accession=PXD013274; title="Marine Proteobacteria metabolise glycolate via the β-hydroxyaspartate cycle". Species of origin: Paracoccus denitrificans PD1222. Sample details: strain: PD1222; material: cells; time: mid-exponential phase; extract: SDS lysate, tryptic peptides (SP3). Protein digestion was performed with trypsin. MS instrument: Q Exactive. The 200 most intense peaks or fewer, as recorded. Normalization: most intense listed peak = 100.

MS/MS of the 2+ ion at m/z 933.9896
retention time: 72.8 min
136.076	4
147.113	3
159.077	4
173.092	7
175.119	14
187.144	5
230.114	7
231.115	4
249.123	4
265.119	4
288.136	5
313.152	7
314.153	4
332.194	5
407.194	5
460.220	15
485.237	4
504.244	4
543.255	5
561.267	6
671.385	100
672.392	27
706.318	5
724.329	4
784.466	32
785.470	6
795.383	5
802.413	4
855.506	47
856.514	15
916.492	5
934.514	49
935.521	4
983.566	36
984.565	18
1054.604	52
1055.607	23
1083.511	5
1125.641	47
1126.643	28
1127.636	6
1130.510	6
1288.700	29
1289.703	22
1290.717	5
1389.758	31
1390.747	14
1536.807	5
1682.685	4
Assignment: TAGTFTYAAQALPGATVAR
Confidence: very strong
Modified residues: none; Formula: C83H131N23O26; Theoretical neutral mass: 1865.9636 Da; Error: +0.6 ppm; Backbone bonds with an ion: 12 of 18; From protein: Isocitrate lyase/phosphoenolpyruvate mutase family protein (Pden_2802, A1B5U2); Position in protein: 251-269; Observed mass: 1865.965 Da; Stretches of unproven order: T1-A2, P13-A18
Explained peaks: 136.08 imm(Y), 159.08 internal GT, 173.09 b2, 175.12 y1, 230.11 b3, 231.12 internal TF-H2O, 249.12 internal TF, 265.12 internal TY, 313.15 b4-H2O, 407.19 internal GTFT, 460.22 b5-H2O, 561.27 b6-H2O, 671.39 y7, 672.39 y7 iso1, 724.33 b7-H2O, 784.47 y8, 785.47 y8 iso1, 855.51 y9, 856.51 y9 iso1, 983.57 y10, 984.57 y10 iso1, 1054.60 y11, 1055.61 y11 iso1, 1083.51 b11, 1125.64 y12, 1126.64 y12 iso1, 1288.70 y13, 1289.70 y13 iso1, 1290.72 y13 iso2, 1389.76 y14, 1536.81 y15